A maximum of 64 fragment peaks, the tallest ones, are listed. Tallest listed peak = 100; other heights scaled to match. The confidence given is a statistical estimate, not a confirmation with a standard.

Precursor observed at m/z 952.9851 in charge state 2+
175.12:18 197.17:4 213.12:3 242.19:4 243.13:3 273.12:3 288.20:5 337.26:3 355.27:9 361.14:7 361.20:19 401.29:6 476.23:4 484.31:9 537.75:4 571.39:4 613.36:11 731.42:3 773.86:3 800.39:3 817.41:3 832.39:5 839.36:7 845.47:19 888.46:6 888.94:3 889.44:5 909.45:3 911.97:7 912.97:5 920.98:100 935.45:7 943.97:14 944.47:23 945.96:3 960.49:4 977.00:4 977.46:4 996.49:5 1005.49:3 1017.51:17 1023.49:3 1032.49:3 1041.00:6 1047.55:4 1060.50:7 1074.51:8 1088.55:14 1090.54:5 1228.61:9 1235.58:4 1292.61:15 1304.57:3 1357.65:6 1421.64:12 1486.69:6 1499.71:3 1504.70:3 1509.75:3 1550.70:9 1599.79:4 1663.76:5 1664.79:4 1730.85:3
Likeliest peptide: KLLEEGM[Oxidation]AGDNC[Carbamidomethyl]GLLLR, probability 99%
PTMs: oxidation on M7 and carbamidomethylation on C12; Formula: C79H137N23O27S2; Monoisotopic mass: 1903.9496 Da; Precursor mass error: +3.2 ppm; Measured neutral mass: 1903.956 Da; Residues whose order the peaks leave open: G13-L14
Assigned peaks:
920.98,precursor-CH4SO++
944.47,precursor-NH3++
845.47,y7+
175.12,y1+
1017.51,y9+
1292.61,y12+
1088.55,y10+
943.97,precursor-H2O++
1421.64,y13+
613.36,b5+
484.31,b4+
1228.61,y12-CH4SO+
355.27,b3+
1550.70,y14+
1060.50,b10+
1357.65,y13-CH4SO+
401.29,y3+
888.46,b8+
1486.69,y14-CH4SO+
889.44,y16++ M+1
832.39,y15++
288.20,y2+
1663.76,y15+
960.49,y8+
1599.79,y15-CH4SO+
1235.58,y11+
571.39,y5+
242.19,b2+
1730.85,b16+
337.26,b3-H2O+
243.13,int. LE
817.41,b7+
731.42,y6+
800.39,b7-NH3+
888.94,y16++

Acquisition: Recorded for this sample: organism: Synechococcus; treatment: cyanophage infection. Proteins were subjected to digestion with trypsin. Recorded with HCD fragmentation (instrument: Q Exactive).